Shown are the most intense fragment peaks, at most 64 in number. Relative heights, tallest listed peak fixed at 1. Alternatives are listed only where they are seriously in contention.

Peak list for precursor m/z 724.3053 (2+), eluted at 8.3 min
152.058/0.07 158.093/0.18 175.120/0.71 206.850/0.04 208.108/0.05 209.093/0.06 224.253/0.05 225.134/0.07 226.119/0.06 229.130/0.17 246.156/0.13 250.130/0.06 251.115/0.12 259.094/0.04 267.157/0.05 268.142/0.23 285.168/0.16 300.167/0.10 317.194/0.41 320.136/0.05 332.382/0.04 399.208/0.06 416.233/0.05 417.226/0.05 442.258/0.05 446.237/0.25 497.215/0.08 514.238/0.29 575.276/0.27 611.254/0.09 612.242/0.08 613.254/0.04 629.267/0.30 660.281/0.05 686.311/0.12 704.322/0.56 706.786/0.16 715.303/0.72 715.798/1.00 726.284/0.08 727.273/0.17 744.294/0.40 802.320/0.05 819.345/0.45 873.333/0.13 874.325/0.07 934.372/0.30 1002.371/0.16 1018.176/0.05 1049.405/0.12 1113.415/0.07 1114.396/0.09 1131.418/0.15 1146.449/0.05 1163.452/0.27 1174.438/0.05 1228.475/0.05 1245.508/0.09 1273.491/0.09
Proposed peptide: QRNDDDEEEAAR
Probability: 0.99
Modified residues: none
Calculated mass: 1446.5971 Da
Intensity explained: 87%
Backbone bonds with an ion: 11 of 11
Source protein: Caldesmon (CALD1, Q05682)
Position in protein: 28-39
Peptide ends: one end was not made by the enzyme
Order not fixed by the main ion series: none
Labelled peaks: 715.798: precursor-NH3(2+); 715.303: precursor-H2O(2+); 175.120: y1; 704.322: y6; 819.345: y7; 317.194: y3; 744.294: b6; 934.372: y8; 629.267: b5; 514.238: b4; 575.276: y5; 1163.452: y10; 446.237: y4; 268.142: b2-NH3; 158.093: y1-NH3; 229.130: y2-NH3; 727.273: b6-NH3; 1002.371: b8; 285.168: b2; 1131.418: b9; 873.333: b7; 246.156: y2; 1049.405: y9; 686.311: y6-H2O; 300.167: y3-NH3; 1114.396: b9-NH3; 1273.491: b11; 611.254: b5-H2O; 1245.508: a11; 726.284: b6-H2O; 612.242: b5-NH3; 497.215: b4-NH3; 1113.415: b9-H2O; 399.208: b3; 660.281: y11(2+); 267.157: b2-H2O; 802.320: y7-NH3; 259.094: int EE

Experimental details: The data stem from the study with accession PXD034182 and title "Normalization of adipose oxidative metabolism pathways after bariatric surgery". Sample: Homo sapiens. Label-free proteomics of human abdominal subcutaneous and visceral adipose tissue from people with severe obesity undergoing bariatric surgery, follow-up subcutaneous samples 6 months after surgery, and tissue from nonobese controls. The aim is to characterise obesity- and surgery-related changes in adipose mitochondrial and oxidative metabolism pathways. Experimental condition: material: subcutaneous abdominal adipose tissue; clinical group: morbid obesity; time: baseline (at surgery). The protease here was trypsin. How were the spectra acquired? On Q Exactive HF, using HCD.